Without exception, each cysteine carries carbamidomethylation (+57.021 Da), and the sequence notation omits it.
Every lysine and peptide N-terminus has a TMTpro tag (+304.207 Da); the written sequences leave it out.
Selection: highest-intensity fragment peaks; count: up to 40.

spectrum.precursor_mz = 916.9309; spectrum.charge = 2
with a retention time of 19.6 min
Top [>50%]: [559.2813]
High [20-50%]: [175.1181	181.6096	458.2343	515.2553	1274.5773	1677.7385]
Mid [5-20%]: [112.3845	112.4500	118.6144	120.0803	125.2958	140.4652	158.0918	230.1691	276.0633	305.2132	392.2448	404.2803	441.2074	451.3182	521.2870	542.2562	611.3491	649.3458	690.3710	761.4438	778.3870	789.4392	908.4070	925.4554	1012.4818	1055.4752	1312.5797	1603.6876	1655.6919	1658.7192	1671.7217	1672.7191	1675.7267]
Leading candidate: SEQEFSFDTPADR, 99%
Mass error: -4.2 ppm
Share of listed intensity explained: 56%
Bond coverage: 9 of 12
Species: Homo sapiens
Observed mass: 1831.847 Da
Order taken from the database: F7-D8, P10-D12
Peak labels:
ion	m/z
F immonium	120.0803
y1-NH3+	158.0918
y1+	175.1181
whole tag	305.2132
b1+	392.2448
y4-NH3+	441.2074
y4+	458.2343
b2+	521.2870
y5-NH3+	542.2562
y5+	559.2813
b3+	649.3458
b4+	778.3870
y8+	908.4070
b5+	925.4554
b6+	1012.4818
y9+	1055.4752
b8+	1274.5773
y11+	1312.5797

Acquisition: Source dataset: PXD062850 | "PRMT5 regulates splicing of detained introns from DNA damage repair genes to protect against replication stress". Sample origin: Homo sapiens. Experimental condition: material: Merkel cell carcinoma cells. Enzymatic digestion was performed using trypsin. Spectra from Orbitrap Eclipse, fragmentation method HCD.